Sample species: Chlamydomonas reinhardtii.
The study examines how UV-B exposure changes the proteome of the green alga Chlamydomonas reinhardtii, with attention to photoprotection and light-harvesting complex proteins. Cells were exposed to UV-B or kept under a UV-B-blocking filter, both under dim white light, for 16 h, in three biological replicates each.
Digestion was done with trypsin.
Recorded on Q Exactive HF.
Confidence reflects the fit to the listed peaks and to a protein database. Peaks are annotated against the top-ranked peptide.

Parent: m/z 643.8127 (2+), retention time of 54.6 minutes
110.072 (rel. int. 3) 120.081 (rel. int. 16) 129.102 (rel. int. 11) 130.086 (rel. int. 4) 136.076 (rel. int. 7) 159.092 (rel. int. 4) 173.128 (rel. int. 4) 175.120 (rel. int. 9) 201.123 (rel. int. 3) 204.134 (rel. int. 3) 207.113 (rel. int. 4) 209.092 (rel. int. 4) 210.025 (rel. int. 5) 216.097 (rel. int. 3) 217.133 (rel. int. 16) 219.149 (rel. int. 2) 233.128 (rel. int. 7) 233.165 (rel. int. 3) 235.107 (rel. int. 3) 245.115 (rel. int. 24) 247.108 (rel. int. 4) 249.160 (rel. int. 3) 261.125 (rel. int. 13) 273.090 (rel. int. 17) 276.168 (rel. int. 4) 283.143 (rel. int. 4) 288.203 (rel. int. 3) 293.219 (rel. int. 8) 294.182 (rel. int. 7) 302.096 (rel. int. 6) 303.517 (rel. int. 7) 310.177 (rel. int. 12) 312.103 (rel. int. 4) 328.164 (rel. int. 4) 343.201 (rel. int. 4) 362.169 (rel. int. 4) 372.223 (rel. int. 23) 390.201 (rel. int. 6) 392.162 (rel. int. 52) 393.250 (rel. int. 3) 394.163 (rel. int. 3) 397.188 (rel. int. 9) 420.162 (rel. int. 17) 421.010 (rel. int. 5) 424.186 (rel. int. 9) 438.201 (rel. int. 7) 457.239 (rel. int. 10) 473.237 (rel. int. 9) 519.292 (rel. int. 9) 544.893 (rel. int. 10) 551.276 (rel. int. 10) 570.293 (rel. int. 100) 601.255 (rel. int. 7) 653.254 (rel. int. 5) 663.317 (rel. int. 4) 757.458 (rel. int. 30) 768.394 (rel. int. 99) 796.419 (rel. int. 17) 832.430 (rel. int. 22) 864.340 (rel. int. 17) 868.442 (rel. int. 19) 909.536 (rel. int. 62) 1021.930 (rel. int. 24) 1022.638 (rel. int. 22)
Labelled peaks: y2 (310.177), y3 (473.237), y4 (570.293), y6 (768.394), b2 (273.090), b3 (420.162), y1-H2O (129.102), y1-NH3 (130.086), b2-CH4SO (209.092), a3 (392.162), internal-TPY (362.169), internal-PYY (424.186), imm. F (120.081), imm. Y (136.076)
Possible identities:
* [Formyl]-M[Oxidation]PFVPTPYYK (prob. 85%)
Molecular formula: C63H87N11O16S | Mass error: +4.3 ppm | Intensity explained: 43% | Source protein: Aminomethyltransferase (CHLRE_03g193750v5, A0A2K3DYI9) | Residues: 403-412 | Order taken from the database: M1-P2, P5-T6, Y9-K10